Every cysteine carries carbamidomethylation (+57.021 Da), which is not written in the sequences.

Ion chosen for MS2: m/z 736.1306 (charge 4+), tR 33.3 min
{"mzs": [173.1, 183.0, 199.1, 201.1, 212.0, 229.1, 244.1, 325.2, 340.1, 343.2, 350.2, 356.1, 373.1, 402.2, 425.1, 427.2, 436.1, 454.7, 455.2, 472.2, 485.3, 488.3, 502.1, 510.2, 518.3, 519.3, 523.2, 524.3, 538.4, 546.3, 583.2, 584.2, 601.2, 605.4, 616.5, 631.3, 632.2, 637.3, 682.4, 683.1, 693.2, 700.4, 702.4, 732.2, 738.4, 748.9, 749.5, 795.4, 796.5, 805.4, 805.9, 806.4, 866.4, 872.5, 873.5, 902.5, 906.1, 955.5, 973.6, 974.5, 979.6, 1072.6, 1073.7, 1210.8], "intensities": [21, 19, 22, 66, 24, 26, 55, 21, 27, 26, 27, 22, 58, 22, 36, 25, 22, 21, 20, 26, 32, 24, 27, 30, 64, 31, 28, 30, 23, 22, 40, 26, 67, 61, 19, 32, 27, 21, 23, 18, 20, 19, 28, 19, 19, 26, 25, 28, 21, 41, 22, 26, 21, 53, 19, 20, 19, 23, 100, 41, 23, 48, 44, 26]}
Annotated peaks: 201.1: a2 | 229.1: b2 | 343.2: y4-NH3 | 455.2: b4-NH3 | 472.2: b4 | 518.3: y6 | 583.2: b5-H2O | 601.2: b5 | 605.4: y13(2+) | 631.3: y7 | 682.4: b6-H2O | 700.4: b6 | 702.4: y8 | 748.9: y16(2+) | 805.4: y17(2+) | 872.5: y10 | 873.5: y10 iso1 | 955.5: y11-H2O | 973.6: y11 | 974.5: y11 iso1 | 1072.6: y12
Call: EVDQEVESSETVLSSIHVTGLALGTAAAK
Conf.: secure
Monoisotopic mass: 2940.4928 Da | Backbone bonds with an ion: 13 of 28 | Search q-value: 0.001 | Organism: Chlamydomonas reinhardtii | Precursor neutral mass: 2940.493 Da | Residues the ladder does not order: E1-V2, D3-Q4, E7-V12, S14-I16, G20-L21, G24-K29

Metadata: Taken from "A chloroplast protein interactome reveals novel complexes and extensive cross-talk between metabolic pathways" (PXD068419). The sample was prepared from Chlamydomonas reinhardtii. Sample conditions: material: cells; genotype: expressing Venus-3xFLAG-tagged chloroplast protein; treatment: anti-FLAG affinity purification; medium: TP medium, air bubbling, 150 umol photons m-2 s-1 light; extract: FLAG pull-down eluate, in-gel tryptic digest. Protease used: trypsin. Analysis was carried out on Orbitrap Fusion Lumos. Fragment masses are of low resolution, good to about 0.5 m/z.